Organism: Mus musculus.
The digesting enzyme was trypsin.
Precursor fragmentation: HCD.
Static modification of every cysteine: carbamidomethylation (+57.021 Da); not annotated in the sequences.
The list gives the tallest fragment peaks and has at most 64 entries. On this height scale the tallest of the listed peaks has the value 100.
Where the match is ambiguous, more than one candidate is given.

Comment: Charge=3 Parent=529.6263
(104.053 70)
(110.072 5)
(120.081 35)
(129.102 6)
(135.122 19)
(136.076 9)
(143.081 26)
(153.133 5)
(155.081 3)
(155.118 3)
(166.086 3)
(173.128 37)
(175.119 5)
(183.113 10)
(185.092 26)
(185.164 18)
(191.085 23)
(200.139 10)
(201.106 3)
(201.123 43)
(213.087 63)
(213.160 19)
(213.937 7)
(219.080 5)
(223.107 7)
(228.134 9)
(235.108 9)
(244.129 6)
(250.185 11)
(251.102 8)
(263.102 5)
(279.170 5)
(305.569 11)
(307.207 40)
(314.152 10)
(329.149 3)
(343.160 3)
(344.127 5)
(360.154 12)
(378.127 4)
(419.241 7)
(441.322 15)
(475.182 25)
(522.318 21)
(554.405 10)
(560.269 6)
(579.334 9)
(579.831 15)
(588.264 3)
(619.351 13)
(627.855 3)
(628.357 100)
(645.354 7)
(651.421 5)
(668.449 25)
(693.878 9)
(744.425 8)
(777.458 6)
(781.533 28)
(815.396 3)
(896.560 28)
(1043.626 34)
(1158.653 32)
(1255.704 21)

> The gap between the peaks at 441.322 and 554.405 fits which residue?
Subtraction gives 113.083, which matches the residue mass of leucine or isoleucine (L/I) (113.084).

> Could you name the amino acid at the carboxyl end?
K, that is, lysine.

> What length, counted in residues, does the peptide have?
It has 14 residues.

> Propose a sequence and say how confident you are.
ISMPDFDLNLK[Label:13C(6)]GPK[Label:13C(6)], very high

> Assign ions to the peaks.
104.053  Imm-M
120.081  Imm-F
135.122  y(1)-H2O
153.133  y(1)
155.081  int(GP)
173.128  a(2)
183.113  b(2)-H2O
185.092  int(PD-CO)
191.085  int(SM-CO)
200.139  int(LN-CO)
201.123  b(2)
213.087  int(PD)
219.080  int(SM)
228.134  int(LN)
235.108  int(DF-CO)
250.185  y(2)
263.102  int(DF)
307.207  y(3)
314.152  b(3)-H2O
343.160  int(DLN)
344.127  int(MPD)
360.154  int(PDF)
378.127  int(DFD)
419.241  y(11)+++
441.322  y(4)
475.182  int(PDFD)
522.318  y(9)++
554.405  y(5)
579.831  y(10)++
588.264  int(PDFDL)
619.351  y(11)-H2O++
628.357  y(11)++
651.421  y(6)-NH3
668.449  y(6)
693.878  y(12)++
781.533  y(7)
896.560  y(8)
1043.626  y(9)
1158.653  y(10)
1255.704  y(11)